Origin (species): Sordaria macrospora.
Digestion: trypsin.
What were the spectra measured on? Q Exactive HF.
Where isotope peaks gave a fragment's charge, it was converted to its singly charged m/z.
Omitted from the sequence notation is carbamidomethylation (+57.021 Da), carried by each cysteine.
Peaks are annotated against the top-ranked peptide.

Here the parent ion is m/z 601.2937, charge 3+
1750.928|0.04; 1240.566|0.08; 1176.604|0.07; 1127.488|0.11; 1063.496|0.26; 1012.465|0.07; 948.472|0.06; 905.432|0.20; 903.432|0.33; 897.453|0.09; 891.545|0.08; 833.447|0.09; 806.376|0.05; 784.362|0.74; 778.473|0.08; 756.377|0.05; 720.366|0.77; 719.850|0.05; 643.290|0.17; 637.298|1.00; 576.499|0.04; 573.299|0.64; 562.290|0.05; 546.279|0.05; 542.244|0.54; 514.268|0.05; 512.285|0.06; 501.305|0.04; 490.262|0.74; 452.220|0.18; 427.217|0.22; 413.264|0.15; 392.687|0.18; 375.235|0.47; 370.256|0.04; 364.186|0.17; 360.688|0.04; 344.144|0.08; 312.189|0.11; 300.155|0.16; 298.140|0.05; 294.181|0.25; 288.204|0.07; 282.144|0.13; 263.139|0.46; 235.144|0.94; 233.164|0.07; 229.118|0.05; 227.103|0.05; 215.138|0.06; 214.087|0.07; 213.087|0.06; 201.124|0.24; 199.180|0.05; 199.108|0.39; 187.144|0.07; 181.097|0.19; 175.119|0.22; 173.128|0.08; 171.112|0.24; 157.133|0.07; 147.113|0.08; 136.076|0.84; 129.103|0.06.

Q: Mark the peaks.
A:
y5 637.298
a2 235.144
immonium Y 136.076
y6-64 720.366
y4 490.262
y6 784.362
y5-64 573.299
internal PTLDD 542.244
y3 375.235
b2 263.139
internal TP 199.108
internal PTL-18 294.181
internal VT 201.124
internal TP-28 171.112
internal PTLD 427.217
y1 175.119
b8 905.432
internal TP-18 181.097
y6^2 392.687
b3 364.186
internal TPT 300.155
internal TPT-18 282.144
internal PTL 312.189
y7-64 833.447
y7 897.453
internal LDD 344.144
internal VT-28 173.128
y2 288.204
y8 1012.465
internal TL-28 187.144
internal TL 215.138
internal LD 229.118
b5 562.290
y12^2 719.850
y6-64^2 360.688

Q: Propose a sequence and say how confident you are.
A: YVTPTLDDLFM[Oxidation]DSIR
Certainty: 0.99
Lower-ranked matches: nothing close

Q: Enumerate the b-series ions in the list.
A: b2, b3, b5 and b8.